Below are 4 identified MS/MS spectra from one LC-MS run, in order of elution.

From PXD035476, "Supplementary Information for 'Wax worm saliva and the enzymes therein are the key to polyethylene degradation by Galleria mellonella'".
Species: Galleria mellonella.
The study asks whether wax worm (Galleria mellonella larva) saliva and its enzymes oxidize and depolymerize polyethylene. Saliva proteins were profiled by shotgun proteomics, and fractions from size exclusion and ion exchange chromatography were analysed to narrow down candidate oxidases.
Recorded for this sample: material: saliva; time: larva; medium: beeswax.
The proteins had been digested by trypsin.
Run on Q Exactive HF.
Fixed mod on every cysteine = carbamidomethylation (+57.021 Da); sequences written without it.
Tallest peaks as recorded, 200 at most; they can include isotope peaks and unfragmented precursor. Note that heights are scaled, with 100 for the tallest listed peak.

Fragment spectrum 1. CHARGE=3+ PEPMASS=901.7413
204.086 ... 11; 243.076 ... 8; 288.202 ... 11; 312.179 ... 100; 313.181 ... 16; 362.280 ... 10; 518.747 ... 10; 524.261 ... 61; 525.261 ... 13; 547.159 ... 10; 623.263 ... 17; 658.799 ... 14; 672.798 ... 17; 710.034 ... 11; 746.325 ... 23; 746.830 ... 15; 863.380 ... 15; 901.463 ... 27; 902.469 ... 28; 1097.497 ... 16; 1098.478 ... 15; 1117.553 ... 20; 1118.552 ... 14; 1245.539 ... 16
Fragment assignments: 312.179 -> y2+, 313.181 -> y2+ 13C, 524.261 -> y4+, 525.261 -> y4+ 13C, 623.263 -> b11++, 672.798 -> b12++, 746.325 -> b13++, 746.830 -> b13++ 13C, 863.380 -> y7+
Leading candidate: GYYGDLHNMGHVFIAYSHDPDHR as its M+2 isotope (confidence 0.90)
Residues whose order the peaks leave open: G1-H11, I14-Y16, S17-D19, P20-D21, H22-R23

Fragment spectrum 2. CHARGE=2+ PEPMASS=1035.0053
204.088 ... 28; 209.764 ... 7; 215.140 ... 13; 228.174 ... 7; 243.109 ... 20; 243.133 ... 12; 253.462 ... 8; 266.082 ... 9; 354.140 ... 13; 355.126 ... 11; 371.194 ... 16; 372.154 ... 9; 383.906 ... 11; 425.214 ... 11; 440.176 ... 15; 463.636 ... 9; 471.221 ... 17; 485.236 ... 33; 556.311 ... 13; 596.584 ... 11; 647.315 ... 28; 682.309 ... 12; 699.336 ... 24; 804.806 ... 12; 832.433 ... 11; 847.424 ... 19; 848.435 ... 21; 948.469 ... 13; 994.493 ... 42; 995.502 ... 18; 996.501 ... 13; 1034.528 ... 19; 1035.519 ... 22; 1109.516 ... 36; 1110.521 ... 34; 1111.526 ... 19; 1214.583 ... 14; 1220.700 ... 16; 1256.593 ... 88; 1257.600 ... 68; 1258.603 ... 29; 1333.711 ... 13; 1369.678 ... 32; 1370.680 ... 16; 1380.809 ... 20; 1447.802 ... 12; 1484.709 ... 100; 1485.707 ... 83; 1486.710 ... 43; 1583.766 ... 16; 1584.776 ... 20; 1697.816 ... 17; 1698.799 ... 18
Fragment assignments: 215.140 -> a2+, 243.109 -> internal QN, 243.133 -> b2+, 354.140 -> internal EQN-H2O, 371.194 -> b3+, 372.154 -> internal EQN, 471.221 -> internal EQNV, 485.236 -> b4+, 647.315 -> y5+, 682.309 -> b6-NH3+, 699.336 -> b6+, 847.424 -> y7+, 848.435 -> y7+ 13C, 994.493 -> y8+, 995.502 -> y8+ 13C, 996.501 -> y8+ 13C2, 1109.516 -> y9+, 1110.521 -> y9+ 13C, 1111.526 -> y9+ 13C2, 1256.593 -> y10+, 1257.600 -> y10+ 13C, 1258.603 -> y10+ 13C2, 1369.678 -> y11+, 1370.680 -> y11+ 13C, 1484.709 -> y12+, 1485.707 -> y12+ 13C, 1486.710 -> y12+ 13C2, 1583.766 -> y13+, 1584.776 -> y13+ 13C, 1697.816 -> y14+
Leading candidate: IEQNVDIFDFSLTQQDR as its M+1 isotope (confidence 0.99)
Residues whose order the peaks leave open: I1-E2, S11-L12, T13-R17

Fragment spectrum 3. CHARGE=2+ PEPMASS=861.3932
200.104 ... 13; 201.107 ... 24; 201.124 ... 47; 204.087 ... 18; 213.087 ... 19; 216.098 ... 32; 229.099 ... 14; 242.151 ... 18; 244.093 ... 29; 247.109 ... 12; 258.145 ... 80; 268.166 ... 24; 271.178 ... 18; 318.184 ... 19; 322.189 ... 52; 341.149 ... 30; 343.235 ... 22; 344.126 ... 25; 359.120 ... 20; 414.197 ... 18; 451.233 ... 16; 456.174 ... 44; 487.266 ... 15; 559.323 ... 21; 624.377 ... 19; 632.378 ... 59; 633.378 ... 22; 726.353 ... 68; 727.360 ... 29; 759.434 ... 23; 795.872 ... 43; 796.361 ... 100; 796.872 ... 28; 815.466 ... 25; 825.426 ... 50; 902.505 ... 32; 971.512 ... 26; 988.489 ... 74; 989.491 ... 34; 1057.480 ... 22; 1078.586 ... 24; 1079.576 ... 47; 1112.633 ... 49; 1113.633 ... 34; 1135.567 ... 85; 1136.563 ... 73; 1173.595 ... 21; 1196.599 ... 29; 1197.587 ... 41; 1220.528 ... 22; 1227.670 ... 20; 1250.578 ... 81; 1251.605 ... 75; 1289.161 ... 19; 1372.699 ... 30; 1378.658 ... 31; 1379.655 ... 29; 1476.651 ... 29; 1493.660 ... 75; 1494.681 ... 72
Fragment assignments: 201.107 -> a2+, 229.099 -> b2+, 322.189 -> y2+, 341.149 -> internal PN(+0.98)Q, 344.126 -> b3+, 359.120 -> internal N(+0.98)QD, 451.233 -> y3+, 456.174 -> internal PN(+0.98)QD, 726.353 -> y5+, 727.360 -> y5+ 13C, 795.872 -> y12++, 825.426 -> y6+, 988.489 -> y7+, 989.491 -> y7+ 13C, 1135.567 -> y8+, 1136.563 -> y8+ 13C, 1250.578 -> y9+, 1378.658 -> y10+, 1379.655 -> y10+ 13C, 1476.651 -> y11-NH3+, 1493.660 -> y11+
Leading candidate: MPN(+0.98)QDFYVFQEFR (confidence 0.90)
Residues whose order the peaks leave open: F9-Q10, F12-R13

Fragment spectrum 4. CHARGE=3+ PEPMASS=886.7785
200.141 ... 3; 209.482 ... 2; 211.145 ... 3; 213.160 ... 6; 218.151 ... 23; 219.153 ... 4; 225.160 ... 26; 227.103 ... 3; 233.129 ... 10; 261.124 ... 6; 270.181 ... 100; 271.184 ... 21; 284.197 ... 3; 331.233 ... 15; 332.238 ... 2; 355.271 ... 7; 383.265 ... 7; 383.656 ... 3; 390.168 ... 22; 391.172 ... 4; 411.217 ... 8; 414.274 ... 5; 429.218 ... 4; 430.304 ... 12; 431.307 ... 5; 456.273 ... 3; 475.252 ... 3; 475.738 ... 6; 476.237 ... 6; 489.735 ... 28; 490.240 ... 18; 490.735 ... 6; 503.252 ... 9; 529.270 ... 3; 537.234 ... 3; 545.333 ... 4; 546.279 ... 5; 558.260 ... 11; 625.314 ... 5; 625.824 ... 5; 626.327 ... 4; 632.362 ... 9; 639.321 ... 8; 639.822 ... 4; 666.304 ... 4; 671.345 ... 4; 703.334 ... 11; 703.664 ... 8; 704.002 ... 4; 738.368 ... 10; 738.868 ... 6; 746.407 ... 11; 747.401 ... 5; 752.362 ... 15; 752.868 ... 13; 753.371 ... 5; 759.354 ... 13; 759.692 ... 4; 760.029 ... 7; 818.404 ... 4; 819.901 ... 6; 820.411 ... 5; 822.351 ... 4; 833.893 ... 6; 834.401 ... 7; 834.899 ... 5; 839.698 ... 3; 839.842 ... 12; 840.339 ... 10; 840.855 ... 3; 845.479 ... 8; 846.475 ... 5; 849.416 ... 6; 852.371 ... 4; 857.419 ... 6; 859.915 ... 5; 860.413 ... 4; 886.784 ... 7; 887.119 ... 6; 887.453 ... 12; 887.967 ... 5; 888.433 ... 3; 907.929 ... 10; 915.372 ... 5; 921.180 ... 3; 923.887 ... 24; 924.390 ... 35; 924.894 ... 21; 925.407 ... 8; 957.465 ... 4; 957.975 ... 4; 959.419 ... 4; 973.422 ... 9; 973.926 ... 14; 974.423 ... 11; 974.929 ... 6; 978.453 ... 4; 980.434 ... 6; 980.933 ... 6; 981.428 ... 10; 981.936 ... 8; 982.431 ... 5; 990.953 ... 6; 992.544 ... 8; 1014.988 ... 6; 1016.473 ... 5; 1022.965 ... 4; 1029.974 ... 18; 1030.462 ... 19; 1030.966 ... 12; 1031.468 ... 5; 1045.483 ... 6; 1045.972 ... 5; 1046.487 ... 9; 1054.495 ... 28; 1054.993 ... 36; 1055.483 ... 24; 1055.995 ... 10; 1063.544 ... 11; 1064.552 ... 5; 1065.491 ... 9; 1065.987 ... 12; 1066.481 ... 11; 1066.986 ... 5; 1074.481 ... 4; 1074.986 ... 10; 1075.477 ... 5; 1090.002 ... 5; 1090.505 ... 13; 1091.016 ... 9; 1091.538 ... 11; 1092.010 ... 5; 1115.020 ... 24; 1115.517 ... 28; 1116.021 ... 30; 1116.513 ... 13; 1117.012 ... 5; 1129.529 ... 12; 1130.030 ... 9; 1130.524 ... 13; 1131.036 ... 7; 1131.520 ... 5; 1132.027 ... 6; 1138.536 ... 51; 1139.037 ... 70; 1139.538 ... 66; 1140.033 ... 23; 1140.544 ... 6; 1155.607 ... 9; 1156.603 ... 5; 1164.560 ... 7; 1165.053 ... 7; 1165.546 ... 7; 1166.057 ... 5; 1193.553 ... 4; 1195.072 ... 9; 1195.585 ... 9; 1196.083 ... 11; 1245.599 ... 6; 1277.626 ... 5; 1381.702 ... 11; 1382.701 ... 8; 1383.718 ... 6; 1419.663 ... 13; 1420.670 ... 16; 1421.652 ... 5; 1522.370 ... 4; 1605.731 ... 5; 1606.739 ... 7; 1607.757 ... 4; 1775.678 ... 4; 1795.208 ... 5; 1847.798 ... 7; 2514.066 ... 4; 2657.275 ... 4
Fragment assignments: 200.141 -> y2-H2O+, 218.151 -> y2+, 219.153 -> y2+ 13C, 270.181 -> b3+, 271.184 -> b3+ 13C, 284.197 -> internal VLA, 331.233 -> y3+, 332.238 -> y3+ 13C, 355.271 -> a4+, 383.265 -> b4+, 390.168 -> internal PEY, 391.172 -> internal PEY 13C, 430.304 -> y4+, 431.307 -> y4+ 13C, 537.234 -> internal PEYF, 545.333 -> y5+, 632.362 -> y6+, 746.407 -> y7+, 845.479 -> y8+, 886.784 -> p+++, 887.119 -> p+++ 13C, 887.453 -> p+++ 13C2, 978.453 -> b9+, 992.544 -> y9+, 1045.483 -> y17-H2O++, 1045.972 -> y17-NH3++, 1054.495 -> y17++, 1054.993 -> y17++ 13C, 1090.002 -> y18++, 1090.505 -> y18++ 13C, 1091.016 -> y18++ 13C2, 1091.538 -> b10+, 1129.529 -> y19-H2O++, 1130.030 -> y19-H2O++ 13C, 1130.524 -> y19-H2O++ 13C2, 1138.536 -> y19++, 1139.037 -> y19++ 13C, 1139.538 -> y19++ 13C2, 1140.033 -> y19++ 13C3, 1155.607 -> y10+, 1156.603 -> y10+ 13C, 1195.072 -> y20++, 1277.626 -> b11+, 1381.702 -> y12+, 1382.701 -> y12+ 13C
Leading candidate: GIVLPAPYEIWPEYFVNSDVLAK plus a calcium ion in place of two protons (+37.947 Da), site not determined (confidence 0.90)